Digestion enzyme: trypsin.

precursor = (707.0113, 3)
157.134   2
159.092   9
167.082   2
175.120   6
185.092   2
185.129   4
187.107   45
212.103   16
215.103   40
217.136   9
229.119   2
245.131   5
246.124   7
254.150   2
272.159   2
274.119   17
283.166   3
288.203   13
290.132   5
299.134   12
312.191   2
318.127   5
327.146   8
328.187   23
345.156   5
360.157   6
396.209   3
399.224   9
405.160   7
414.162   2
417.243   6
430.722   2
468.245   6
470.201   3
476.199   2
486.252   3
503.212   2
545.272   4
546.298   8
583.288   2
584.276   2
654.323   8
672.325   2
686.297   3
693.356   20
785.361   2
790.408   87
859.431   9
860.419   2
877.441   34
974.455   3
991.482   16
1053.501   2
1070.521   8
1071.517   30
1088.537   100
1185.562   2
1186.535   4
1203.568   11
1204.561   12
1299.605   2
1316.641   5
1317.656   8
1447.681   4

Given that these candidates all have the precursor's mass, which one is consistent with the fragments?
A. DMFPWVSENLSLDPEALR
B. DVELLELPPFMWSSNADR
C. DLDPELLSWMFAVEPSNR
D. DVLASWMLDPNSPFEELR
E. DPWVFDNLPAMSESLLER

Candidate D.

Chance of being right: 99%
Annotated peaks: 1088.537 = y9; 790.408 = y6; 187.107 = a2; 215.103 = b2; 877.441 = y7; 1071.517 = y9-NH3; 328.187 = b3; 693.356 = y5; 274.119 = internal-SW; 212.103 = internal-PN; 991.482 = y8; 288.203 = y2; 1204.561 = y10 isotope; 299.134 = internal-PNS; 1203.568 = y10; 217.136 = internal-ML-CO; 159.092 = imm W; 399.224 = b4; 859.431 = y7-H2O; 327.146 = internal-ASW-H2O; 1070.521 = y9-H2O; 654.323 = b6-H2O; 405.160 = internal-SWM; 246.124 = internal-SW-CO; 417.243 = y3; 175.120 = y1; 360.157 = internal-MLD; 468.245 = b5-H2O; 1316.641 = y11; 245.131 = internal-ML; 345.156 = internal-ASW; 318.127 = internal-WM; 290.132 = internal-WM-CO; 1186.535 = y10-NH3; 185.129 = internal-LA; 1447.681 = y12; 486.252 = b5; 974.455 = y8-NH3; 860.419 = y7-NH3; 1299.605 = y11-NH3; 185.092 = internal-SP; 272.159 = internal-LAS; 785.361 = b7-H2O; 1185.562 = y10-H2O; 476.199 = internal-ASWM; 503.212 = internal-PFEE; 254.150 = internal-LAS-H2O; 157.134 = internal-LA-CO; 229.119 = internal-LD; 414.162 = internal-DPNS; 167.082 = internal-SP-H2O; 672.325 = b6